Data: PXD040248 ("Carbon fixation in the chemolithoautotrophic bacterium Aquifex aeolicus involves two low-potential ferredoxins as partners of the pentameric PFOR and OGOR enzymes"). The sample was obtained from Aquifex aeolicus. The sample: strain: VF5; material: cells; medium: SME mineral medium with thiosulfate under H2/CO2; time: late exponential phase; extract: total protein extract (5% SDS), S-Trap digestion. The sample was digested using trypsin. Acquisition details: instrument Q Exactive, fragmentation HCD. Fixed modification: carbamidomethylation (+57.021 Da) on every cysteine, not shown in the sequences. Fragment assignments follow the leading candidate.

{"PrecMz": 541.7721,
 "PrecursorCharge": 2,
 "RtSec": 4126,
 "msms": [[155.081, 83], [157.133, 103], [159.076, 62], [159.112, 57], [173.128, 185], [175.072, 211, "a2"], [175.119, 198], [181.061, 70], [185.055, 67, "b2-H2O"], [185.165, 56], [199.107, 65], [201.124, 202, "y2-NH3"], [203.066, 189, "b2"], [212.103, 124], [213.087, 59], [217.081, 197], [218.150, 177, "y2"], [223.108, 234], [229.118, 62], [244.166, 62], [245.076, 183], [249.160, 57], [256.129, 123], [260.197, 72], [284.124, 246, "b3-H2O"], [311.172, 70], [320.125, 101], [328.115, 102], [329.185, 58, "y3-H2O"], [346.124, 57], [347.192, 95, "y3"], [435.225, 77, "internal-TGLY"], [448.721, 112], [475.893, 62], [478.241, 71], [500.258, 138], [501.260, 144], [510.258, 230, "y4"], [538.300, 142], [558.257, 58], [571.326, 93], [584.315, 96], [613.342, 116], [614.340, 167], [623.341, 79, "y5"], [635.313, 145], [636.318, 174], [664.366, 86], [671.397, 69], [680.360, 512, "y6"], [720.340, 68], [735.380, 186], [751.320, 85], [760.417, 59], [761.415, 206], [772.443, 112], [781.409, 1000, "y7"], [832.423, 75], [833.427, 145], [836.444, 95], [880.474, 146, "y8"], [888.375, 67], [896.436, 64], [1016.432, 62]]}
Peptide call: DSVTGLYEAK
Est. probability: 99%
PTMs: none; Calculated monoisotopic mass: 1081.5292 Da; Precursor error: +0.5 ppm; Share of listed intensity explained: 38%; Bonds covered: 7 of 9; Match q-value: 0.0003; Source protein: KaiC domain-containing protein (aq_204, O66582); Protein positions: 172-181; Protein's organism: Aquifex aeolicus; Specificity: one end was not made by the enzyme